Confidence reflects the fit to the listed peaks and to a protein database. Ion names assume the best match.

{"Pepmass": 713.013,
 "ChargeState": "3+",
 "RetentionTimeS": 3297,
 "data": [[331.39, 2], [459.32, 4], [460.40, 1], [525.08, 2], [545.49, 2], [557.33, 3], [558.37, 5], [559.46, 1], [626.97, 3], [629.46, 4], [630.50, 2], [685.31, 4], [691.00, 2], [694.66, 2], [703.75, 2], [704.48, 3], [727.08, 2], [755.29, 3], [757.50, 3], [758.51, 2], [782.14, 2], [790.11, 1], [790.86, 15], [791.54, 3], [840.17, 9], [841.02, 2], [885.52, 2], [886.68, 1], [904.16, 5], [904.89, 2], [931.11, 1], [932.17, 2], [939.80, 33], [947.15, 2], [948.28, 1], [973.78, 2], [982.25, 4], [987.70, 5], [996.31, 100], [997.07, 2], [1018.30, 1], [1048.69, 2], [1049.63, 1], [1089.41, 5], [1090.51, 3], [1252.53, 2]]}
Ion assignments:
| m/z | ion |
|---|---|
| 331.39 | y3 |
| 459.32 | y4 |
| 558.37 | y5 |
| 629.46 | y6 |
| 757.50 | y7 |
| 885.52 | y8 |
| 557.33 | b5 |
| 685.31 | b6 |
| 1089.41 | b10 |
| 545.49 | b10²⁺ |
| 1252.53 | b11 |
| 626.97 | b11²⁺ |
| 691.00 | b12²⁺ |
| 755.29 | b13²⁺ |
| 840.17 | b15²⁺ |
| 904.16 | b16²⁺ |
| 939.80 | b17²⁺ |
| 996.31 | b18²⁺ |
| 460.40 | y4 13C |
| 559.46 | y5 13C |
| 630.50 | y6 13C |
| 758.51 | y7 13C |
| 886.68 | y8 13C |
| 1090.51 | b10 13C |
Possible sequences:
* AEEQVQDM[Oxidation]AAYQQAVQALK [0.99]
PTMs: oxidation on M8; Chemical formula: C90H145N25O33S; Monoisotopic mass: 2136.0157 Da; Explained intensity: 78%; Bond coverage: 11 of 18; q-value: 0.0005; Measured neutral mass: 2136.017 Da

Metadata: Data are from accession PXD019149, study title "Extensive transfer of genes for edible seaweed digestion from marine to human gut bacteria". Sample: Bacteroides thetaiotaomicron. Protease used: trypsin. Run on LTQ Orbitrap Classic, fragmented with CID. Fragment tolerance: 0.5 m/z.